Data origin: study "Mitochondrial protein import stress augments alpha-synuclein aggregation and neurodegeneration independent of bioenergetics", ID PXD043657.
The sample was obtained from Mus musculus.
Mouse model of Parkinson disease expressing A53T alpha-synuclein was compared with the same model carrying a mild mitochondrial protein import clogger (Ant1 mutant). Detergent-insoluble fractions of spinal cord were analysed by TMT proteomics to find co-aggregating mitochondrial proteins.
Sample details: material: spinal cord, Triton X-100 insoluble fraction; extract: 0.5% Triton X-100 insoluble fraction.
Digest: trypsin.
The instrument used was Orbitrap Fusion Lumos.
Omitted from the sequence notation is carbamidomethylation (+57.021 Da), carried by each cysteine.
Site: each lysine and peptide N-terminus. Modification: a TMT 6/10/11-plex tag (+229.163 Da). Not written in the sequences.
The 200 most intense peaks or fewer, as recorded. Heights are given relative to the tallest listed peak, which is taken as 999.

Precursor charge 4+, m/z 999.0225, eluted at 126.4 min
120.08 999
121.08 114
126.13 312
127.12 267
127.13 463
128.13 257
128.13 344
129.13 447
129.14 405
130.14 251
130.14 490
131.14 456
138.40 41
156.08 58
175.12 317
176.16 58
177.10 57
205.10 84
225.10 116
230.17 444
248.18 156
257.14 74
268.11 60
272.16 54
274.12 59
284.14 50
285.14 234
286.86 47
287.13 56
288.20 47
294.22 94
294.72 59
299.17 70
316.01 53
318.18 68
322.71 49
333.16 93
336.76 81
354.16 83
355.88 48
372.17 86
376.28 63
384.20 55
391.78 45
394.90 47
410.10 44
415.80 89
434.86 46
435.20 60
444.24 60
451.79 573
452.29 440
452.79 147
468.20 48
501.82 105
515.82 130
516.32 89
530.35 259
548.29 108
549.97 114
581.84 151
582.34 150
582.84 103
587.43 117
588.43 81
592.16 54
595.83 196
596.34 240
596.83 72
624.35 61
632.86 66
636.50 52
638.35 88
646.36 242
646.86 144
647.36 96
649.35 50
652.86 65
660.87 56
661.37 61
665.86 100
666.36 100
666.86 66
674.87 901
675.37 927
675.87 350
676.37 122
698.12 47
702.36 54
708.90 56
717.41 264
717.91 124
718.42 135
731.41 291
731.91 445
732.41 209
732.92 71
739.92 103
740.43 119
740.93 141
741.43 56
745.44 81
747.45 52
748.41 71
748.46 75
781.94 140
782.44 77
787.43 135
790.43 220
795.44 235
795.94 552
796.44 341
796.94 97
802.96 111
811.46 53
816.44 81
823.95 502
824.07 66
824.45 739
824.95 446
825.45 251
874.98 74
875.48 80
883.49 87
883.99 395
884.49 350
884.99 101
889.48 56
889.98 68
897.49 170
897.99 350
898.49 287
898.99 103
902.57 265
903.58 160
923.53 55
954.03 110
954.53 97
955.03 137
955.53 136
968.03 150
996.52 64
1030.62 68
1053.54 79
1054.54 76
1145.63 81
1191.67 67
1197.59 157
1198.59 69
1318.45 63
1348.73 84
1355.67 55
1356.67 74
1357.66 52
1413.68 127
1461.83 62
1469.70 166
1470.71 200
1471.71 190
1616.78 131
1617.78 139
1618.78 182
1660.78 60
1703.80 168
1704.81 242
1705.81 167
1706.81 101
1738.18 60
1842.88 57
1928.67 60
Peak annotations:
175.12,y1
435.20,y3
548.29,y4
661.37,y5
748.41,y6
996.52,y8
1053.54,y9
1197.59,y11
1355.67,y13
1469.70,y15
1616.78,y16
1703.80,y17
587.43,b1
294.22,b1²⁺
902.57,b4
451.79,b4²⁺
1030.62,b5
515.82,b5²⁺
595.83,b6²⁺
646.36,b7²⁺
1348.73,b8
674.87,b8²⁺
731.41,b9²⁺
795.44,b10²⁺
823.95,b11²⁺
897.49,b12²⁺
954.03,b13²⁺
1145.63,b16²⁺
287.13,y2-NH3
665.86,b8-H2O²⁺
177.10,internal GF-CO
205.10,internal GF
225.10,internal HS
257.14,internal FH-CO
272.16,internal TGL
285.14,internal FH
299.17,internal GLQ
318.18,internal GFL
333.16,internal QGF
354.16,internal FHS-H2O
372.17,internal FHS
384.20,internal VFH
120.08,imm(F)
230.17,intact tag
126.13,reporter ion
127.12,reporter ion
127.13,reporter ion
128.13,reporter ion
128.13,reporter ion
129.13,reporter ion
129.14,reporter ion
130.14,reporter ion
130.14,reporter ion
131.14,reporter ion
121.08,imm(F) iso1
294.72,b1²⁺ iso1
452.29,b4²⁺ iso1
452.79,b4²⁺ iso2
516.32,b5²⁺ iso1
588.43,b1 iso1
596.34,b6²⁺ iso1
596.83,b6²⁺ iso2
646.86,b7²⁺ iso1
647.36,b7²⁺ iso2
666.36,b8-H2O²⁺ iso1
666.86,b8-H2O²⁺ iso2
675.37,b8²⁺ iso1
675.87,b8²⁺ iso2
676.37,b8²⁺ iso3
731.91,b9²⁺ iso1
732.41,b9²⁺ iso2
732.92,b9²⁺ iso3
824.45,b11²⁺ iso1
824.95,b11²⁺ iso2
825.45,b11²⁺ iso3
897.99,b12²⁺ iso1
898.49,b12²⁺ iso2
898.99,b12²⁺ iso3
903.58,b4 iso1
954.53,b13²⁺ iso1
955.03,b13²⁺ iso2
955.53,b13²⁺ iso3
1054.54,y9 iso1
1198.59,y11 iso1
1356.67,y13 iso1
1470.71,y15 iso1
1471.71,y15 iso2
1617.78,y16 iso1
1618.78,y16 iso2
1704.81,y17 iso1
1705.81,y17 iso2
1706.81,y17 iso3
Possible identities: {"KLSDQCTGLQGFLVFHSFGGGTGSGFTSLLMER": "99%"}
Mods: only the fixed ones
Calculated mass: 3992.0330 Da
Error: +7.0 ppm
Intensity explained: 72%
Cleavages seen: 23 of 32
Protein's organism: Mus musculus
Measured neutral mass: 3992.061 Da
Stretches of unproven order: L2-D4, V14-H16, G21-T22, G23-S24, F26-T27, M31-E32